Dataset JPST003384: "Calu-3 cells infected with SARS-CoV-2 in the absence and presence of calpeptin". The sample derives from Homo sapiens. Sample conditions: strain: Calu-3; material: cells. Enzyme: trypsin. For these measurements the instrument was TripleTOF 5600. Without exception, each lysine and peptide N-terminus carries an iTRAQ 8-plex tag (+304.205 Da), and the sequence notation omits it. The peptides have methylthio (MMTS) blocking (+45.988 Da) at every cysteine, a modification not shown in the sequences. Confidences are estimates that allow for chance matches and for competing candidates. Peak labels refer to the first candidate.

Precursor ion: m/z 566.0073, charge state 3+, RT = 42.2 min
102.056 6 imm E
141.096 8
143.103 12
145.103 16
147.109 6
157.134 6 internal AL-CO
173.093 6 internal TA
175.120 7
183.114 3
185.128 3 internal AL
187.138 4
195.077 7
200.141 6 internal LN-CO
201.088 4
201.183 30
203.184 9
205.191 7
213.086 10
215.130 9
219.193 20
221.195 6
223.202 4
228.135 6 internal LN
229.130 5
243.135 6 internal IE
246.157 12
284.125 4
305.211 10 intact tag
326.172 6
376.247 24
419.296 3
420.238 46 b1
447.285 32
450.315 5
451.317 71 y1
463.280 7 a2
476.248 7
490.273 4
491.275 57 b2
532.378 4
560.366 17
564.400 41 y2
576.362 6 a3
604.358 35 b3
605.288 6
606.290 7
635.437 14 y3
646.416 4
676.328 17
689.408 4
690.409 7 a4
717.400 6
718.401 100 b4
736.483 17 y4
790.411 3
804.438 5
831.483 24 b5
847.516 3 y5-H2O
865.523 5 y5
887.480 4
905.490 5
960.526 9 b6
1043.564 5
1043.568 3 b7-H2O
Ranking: {"DALNIETAIK": 0.99}
Theoretical neutral mass: 1695.0028 Da
Neutral mass: 1695.000 Da
Residues the ladder does not order: none